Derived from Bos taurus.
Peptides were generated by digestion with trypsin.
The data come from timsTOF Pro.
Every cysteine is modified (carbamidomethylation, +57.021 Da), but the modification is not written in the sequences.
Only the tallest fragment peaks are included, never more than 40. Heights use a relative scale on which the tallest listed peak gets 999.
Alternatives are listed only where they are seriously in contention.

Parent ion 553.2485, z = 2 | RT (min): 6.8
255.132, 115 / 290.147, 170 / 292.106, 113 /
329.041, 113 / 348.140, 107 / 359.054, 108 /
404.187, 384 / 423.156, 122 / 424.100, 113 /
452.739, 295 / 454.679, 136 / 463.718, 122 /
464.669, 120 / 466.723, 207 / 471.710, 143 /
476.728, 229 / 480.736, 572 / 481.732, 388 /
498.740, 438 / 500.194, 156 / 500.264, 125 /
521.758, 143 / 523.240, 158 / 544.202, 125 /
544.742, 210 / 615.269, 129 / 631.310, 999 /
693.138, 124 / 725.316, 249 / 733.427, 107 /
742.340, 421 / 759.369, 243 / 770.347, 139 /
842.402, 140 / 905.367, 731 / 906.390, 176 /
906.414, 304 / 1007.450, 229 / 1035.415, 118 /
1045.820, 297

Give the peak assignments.
290.15: y2 +DR; 404.19: y3 +N; 631.31: y5 +NL; 759.37: y6 +Q; 906.41: y7 +M[+15.9949]; 742.34: y6-NH3; 842.40: y7-CH4SO; 544.74: precursor-NH3++

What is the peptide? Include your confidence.
QAM[+15.9949]QNLNDR
Reliability: 0.90